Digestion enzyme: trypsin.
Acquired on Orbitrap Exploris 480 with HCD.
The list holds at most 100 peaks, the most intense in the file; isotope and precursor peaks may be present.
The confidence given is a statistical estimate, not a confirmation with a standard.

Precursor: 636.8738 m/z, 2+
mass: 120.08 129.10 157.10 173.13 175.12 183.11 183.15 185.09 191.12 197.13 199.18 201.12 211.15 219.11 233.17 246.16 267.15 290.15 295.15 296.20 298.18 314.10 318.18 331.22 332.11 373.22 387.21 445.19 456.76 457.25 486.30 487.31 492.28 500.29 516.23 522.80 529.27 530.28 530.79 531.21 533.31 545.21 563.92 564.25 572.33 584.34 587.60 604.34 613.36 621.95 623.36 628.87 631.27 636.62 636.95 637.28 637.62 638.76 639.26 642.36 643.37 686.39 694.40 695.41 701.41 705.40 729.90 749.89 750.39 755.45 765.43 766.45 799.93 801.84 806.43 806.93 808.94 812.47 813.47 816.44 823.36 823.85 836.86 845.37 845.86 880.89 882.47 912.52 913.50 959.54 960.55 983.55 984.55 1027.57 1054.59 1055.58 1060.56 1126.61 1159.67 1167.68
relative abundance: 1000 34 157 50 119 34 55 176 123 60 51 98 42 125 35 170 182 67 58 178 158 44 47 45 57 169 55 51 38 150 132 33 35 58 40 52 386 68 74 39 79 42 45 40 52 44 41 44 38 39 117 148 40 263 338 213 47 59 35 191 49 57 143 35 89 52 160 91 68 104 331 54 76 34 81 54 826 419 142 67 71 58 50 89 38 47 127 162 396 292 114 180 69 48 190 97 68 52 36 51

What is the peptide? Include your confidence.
{"LSLFGLLPADAR": "high"}

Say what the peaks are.
120.08 -> imm(F); 173.13 -> a2; 175.12 -> y1; 183.11 -> b2-18; 201.12 -> b2; 246.16 -> y2; 296.20 -> b3-18; 318.18 -> int LFG; 500.29 -> b5-18; 529.27 -> y5; 530.28 -> y5 isotope; 642.36 -> y6; 643.37 -> y6 isotope; 755.45 -> y7; 812.47 -> y8; 813.47 -> y8 isotope; 959.54 -> y9; 960.55 -> y9 isotope; 1159.67 -> y11
Apparently also in the isolation window: SPLLDSELAAFAAHLPTR [z=3] - 185.09 -> b2; 298.18 -> b3; 373.22 -> y3; 486.30 -> y4; 623.36 -> y5; 694.40 -> y6; 983.55 -> y9; 1054.59 -> y10; 1167.68 -> y11